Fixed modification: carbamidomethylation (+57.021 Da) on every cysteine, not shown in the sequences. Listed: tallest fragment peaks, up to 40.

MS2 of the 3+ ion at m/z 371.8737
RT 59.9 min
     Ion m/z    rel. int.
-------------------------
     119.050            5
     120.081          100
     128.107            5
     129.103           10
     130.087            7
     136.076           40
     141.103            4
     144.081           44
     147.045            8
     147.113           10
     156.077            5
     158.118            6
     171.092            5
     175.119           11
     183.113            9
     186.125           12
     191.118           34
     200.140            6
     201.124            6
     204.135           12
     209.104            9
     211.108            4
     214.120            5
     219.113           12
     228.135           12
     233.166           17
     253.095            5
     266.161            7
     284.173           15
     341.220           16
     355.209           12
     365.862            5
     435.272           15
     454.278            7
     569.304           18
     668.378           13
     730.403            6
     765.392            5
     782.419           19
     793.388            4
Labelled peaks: imm F = 120.081 | y1-H2O = 129.103 | y1-NH3 = 130.087 | y1 = 147.113 | internal NV-CO = 186.125 | a2 = 191.118 | internal IN-CO = 200.140 | internal AH = 209.104 | internal NV = 214.120 | b2 = 219.113 | internal IN = 228.135 | y2-H2O = 266.161 | y2 = 284.173 | y3 = 355.209 | y4 = 454.278 | y5 = 569.304 | y6 = 668.378 | y7-NH3 = 765.392 | y7 = 782.419
Candidate: AFINVDVAHK (very high, 99%)
PTMs: none | Calculated monoisotopic mass: 1112.5978 Da | Error: +1.3 ppm | Intensity explained: 57% | Bonds covered: 8 of 9 | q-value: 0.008 | Neutral mass: 1112.599 Da

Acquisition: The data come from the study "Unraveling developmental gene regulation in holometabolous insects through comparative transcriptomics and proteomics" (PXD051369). Sample: Bombyx mori. Sample details: material: whole animal; time: pupa, day 3 post-pupation; stage: pupa. The enzyme used for digestion was trypsin. MS/MS on Orbitrap Exploris 480, fragmentation by HCD.